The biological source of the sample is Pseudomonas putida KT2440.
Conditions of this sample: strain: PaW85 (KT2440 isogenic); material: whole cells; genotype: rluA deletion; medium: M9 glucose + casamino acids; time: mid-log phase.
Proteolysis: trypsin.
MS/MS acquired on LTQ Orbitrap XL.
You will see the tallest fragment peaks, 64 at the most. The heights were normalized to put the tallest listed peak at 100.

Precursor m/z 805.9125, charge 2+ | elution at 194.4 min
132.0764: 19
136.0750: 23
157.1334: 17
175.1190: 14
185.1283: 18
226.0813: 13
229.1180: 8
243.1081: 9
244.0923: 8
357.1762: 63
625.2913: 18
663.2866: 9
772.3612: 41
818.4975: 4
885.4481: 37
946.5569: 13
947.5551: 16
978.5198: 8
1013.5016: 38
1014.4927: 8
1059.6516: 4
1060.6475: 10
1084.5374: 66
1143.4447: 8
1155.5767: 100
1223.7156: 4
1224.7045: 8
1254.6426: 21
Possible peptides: {"LDQVAAQLFAEYSR": "99%"}
Modifications: none
Formula: C72H111N19O23
Theoretical neutral mass: 1609.8100 Da
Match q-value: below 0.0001
Source protein: Pseudouridine synthase (rluD, A0A140FVZ6)
Position in protein: 20-33
Marked peaks:
- Y immonium, 136.0750
- y1, 175.1190
- b2, 229.1180
- int. DQ, 244.0923
- b3, 357.1762
- y5, 625.2913
- y6, 772.3612
- y7, 885.4481
- y8, 1013.5016
- y9, 1084.5374
- y10, 1155.5767
- y11, 1254.6426